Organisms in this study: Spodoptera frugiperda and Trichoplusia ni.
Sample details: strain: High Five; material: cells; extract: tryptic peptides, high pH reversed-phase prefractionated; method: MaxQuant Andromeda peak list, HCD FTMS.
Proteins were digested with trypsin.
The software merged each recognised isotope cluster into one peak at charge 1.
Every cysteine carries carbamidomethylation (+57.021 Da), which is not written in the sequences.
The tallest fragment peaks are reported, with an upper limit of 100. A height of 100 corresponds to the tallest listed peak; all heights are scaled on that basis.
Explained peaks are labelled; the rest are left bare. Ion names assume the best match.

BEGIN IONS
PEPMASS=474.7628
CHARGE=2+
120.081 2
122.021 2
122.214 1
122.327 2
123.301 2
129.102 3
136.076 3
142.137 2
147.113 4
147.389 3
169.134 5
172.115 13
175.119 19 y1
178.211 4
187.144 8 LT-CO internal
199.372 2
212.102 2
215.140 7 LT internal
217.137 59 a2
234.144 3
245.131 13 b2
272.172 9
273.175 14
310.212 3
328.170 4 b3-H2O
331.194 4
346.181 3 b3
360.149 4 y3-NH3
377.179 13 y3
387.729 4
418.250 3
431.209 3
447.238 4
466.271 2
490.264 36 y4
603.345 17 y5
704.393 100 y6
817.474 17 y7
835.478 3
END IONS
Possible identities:
* MLTLISDR (99%)
Formula: C40H73N11O13S; Calculated monoisotopic mass: 947.5110 Da; Matched intensity: 75%; Bonds covered: 6 of 7; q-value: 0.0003; Protein match: Protein zer-1 homolog (LOC113496123, A0A7E5VSB4); Protein's organism: Trichoplusia ni; Observed mass: 947.511 Da